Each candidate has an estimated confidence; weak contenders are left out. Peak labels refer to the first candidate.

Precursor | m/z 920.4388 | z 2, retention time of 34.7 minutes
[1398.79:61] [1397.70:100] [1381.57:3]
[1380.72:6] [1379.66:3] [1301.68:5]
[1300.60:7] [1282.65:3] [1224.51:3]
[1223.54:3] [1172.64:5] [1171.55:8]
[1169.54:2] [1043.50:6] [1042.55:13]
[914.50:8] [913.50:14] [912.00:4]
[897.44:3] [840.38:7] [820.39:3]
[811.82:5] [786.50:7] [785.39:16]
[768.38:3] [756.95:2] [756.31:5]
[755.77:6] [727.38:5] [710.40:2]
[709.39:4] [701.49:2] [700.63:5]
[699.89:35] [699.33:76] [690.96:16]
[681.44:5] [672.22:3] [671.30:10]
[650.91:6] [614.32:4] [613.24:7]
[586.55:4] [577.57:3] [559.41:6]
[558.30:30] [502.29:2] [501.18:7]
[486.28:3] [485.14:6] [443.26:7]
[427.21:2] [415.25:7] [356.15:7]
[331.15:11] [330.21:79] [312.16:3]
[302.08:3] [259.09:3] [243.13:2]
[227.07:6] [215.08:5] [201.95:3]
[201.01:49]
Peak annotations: b2 at 201.01, a3 at 302.08, b3-H2O at 312.16, b3 at 330.21, a4 at 415.25, b4 at 443.26, y4 at 501.18, y4+i at 502.29, y5 at 558.30, y5+i at 559.41, y11(2+) at 650.91, y6 at 671.30, y6+i at 672.22, y12(2+) at 699.33, y7-NH3 at 768.38, y7 at 785.39, y7+i at 786.50, y14(2+) at 820.39, y8 at 913.50, y8+i at 914.50, y9 at 1042.55, y9+i at 1043.50, b10 at 1169.54, y10 at 1171.55, y10+i at 1172.64, y11 at 1300.60, y11+i at 1301.68, y12-H2O at 1379.66, y12-NH3 at 1380.72, y12-NH3+i at 1381.57, y12 at 1397.70, y12+i at 1398.79
Proposed sequence: AEEIPEEEKNIGPNDR - 0.99
Monoisotopic mass: 1838.8646 Da
Mass error: -0.9 ppm
Share of listed intensity explained: 75%
Bond coverage: 11 of 15
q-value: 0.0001

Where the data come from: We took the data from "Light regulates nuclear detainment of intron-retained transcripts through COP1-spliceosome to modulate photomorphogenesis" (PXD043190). In terms of species, the sample is from Arabidopsis thaliana. Recorded for this sample: genotype: DCS5 overexpression (YFP tag); treatment: immunoprecipitation bait DCS5 (YFP tag). The peptides result from digestion with trypsin. Fragmentation was carried out by HCD, with Orbitrap Fusion as the instrument. Fragments were measured at unit resolution, so match them within 0.5 m/z.